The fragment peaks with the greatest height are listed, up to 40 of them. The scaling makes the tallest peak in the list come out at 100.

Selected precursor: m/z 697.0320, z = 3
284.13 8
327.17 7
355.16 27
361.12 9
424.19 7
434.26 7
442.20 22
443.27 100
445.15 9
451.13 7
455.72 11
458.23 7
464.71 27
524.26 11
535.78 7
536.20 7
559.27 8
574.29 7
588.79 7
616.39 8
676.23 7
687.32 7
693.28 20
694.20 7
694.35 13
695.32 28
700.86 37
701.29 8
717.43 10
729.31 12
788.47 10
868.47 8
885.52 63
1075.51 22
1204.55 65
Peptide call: PADASGTEKAFEPATGRVIAT, probability 99%
Modifications: none
Elemental formula: C90H145N25O32
Explained intensity: 65%
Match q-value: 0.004
Measured neutral mass: 2088.074 Da
Residues whose order the peaks leave open: P1-D3, G6-E8, K9-A10, G16-T21
Annotation:
m/z 284.13: b3
m/z 327.17: a4
m/z 355.16: b4
m/z 424.19: b5-H2O
m/z 434.26: y9-H2O(2+)
m/z 442.20: b5
m/z 443.27: y9(2+)
m/z 455.72: b10-H2O(2+)
m/z 464.71: b10(2+)
m/z 616.39: y6
m/z 717.43: y7
m/z 729.31: b8
m/z 788.47: y8
m/z 885.52: y9
m/z 1075.51: b11
m/z 1204.55: b12

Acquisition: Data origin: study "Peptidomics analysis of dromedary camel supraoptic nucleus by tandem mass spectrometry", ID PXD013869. In terms of species, the sample is from Camelus dromedarius. Sample conditions: run type: fraction series; material: supraoptic nucleus; setting: summer; extract: aqueous 2,5-dihydroxybenzoic acid extract, C18 HPLC fraction. Note that the peptides were measured with no protease digestion. What were the spectra measured on? impact HD.